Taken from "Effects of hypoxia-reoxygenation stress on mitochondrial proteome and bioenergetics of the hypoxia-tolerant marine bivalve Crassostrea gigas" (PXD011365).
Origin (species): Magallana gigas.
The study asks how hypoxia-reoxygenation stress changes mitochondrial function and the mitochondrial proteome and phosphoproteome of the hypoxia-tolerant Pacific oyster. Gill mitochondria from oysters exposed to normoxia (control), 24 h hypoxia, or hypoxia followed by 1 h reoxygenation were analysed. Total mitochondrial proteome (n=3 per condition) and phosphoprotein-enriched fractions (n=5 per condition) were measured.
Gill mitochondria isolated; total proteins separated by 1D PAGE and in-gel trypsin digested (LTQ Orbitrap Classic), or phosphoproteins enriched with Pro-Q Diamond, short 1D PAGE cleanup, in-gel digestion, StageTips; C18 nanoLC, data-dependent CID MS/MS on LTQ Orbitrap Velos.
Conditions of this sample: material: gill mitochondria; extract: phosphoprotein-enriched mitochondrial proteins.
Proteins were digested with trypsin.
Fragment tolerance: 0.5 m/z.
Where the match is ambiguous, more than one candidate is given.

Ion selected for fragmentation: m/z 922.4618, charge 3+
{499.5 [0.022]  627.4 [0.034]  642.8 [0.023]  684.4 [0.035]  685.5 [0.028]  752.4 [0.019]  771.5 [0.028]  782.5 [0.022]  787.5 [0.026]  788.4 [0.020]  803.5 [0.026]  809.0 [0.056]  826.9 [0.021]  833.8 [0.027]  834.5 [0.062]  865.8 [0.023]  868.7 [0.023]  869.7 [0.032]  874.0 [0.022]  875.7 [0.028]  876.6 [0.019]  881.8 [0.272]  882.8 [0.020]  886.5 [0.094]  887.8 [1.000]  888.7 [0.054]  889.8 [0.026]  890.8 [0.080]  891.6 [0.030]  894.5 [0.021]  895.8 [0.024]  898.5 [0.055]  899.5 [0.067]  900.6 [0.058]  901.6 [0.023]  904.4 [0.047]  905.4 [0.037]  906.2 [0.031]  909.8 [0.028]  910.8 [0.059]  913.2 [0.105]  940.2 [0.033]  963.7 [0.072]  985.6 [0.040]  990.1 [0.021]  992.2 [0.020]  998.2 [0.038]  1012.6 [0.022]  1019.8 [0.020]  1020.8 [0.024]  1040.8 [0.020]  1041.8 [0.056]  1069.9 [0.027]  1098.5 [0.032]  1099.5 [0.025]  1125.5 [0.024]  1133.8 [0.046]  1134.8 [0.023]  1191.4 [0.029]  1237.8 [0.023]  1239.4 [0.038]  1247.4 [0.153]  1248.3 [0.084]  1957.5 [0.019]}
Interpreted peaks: 499.5: y_4 | 627.4: y_6 | 684.4: y_7 | 771.5: y_8 | 886.5: y_9 | 985.6: y_10 | 834.5: b_14²⁺ | 998.2: b_17²⁺ | 1041.8: b_18²⁺ | 1191.4: b_22²⁺ | 1247.4: b_23²⁺ | 881.8: b_15-H2O²⁺
Peptide: AQEIAQQN(deam)HLPC(cam)IYLVDSGGANLPR
Probability: 0.20
Other candidates: AQEIAQQNHLPC(cam)IYLVDSGGANLPR picked at isotope +1 - 0.15; AQEIAQQ(deam)NHLPC(cam)IYLVDSGGANLPR - 0.15; AQ(deam)EIAQQNHLPC(cam)IYLVDSGGANLPR - 0.15; something else - 0.35
Precursor neutral mass: 2764.364 Da